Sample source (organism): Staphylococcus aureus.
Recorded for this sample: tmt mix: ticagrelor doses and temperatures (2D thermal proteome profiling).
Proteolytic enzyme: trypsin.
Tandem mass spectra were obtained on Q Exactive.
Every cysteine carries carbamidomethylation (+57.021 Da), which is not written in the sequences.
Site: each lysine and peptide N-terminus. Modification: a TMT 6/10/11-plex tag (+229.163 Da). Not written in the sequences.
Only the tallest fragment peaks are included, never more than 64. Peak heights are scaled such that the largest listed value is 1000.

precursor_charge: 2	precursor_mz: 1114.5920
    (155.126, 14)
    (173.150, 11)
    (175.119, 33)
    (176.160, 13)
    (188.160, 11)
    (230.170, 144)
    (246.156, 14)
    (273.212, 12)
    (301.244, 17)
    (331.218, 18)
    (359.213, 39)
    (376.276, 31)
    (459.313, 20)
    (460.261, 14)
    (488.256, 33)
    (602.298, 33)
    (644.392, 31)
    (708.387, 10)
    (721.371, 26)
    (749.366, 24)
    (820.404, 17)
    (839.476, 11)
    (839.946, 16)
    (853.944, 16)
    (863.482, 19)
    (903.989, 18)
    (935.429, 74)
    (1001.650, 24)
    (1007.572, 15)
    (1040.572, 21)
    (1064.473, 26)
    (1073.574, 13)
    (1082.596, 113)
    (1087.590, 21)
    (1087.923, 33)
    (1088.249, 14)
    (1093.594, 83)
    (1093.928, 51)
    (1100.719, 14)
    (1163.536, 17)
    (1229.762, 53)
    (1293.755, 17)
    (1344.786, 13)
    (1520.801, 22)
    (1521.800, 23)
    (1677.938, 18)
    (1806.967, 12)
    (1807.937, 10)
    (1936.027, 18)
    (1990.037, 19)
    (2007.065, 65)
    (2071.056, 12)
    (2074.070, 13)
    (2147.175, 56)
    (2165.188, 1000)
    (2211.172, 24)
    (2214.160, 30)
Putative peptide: EENFADEVKGQM(+15.99)K
How sure: 0.90
Mods: oxidation on M12
Chemical formula: C88[13C]12H161N20[15N]3O31S
Calculated monoisotopic mass: 2227.1763 Da
Precursor mass error: -3.1 ppm
Bond coverage: 10 of 12
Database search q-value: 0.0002
Protein: Elongation factor Ts (tsf, P64054)
Residues: 281-293
Protein's organism: Staphylococcus aureus
Measured neutral mass: 2227.169 Da
Residues whose order the peaks leave open: G10-M12
Peak identities:
- cleaved tag, 230.170
- p-CH4SO²⁺, 1082.596
- b6, 935.429
- y7-CH4SO, 1229.762
- b1, 359.213
- b3, 602.298
- b2, 488.256
- y4-CH4SO, 644.392
- y1, 376.276
- b7, 1064.473
- a4, 721.371
- y5-CH4SO, 1001.650
- b4, 749.366
- b9 isotope, 1521.800
- b9, 1520.801
- y2-CH4SO, 459.313
- a1, 331.218
- y7, 1293.755
- b5, 820.404
- b8, 1163.536
- y6-CH4SO, 1100.719
- a2, 460.261
- y8-CH4SO, 1344.786
- y4, 708.387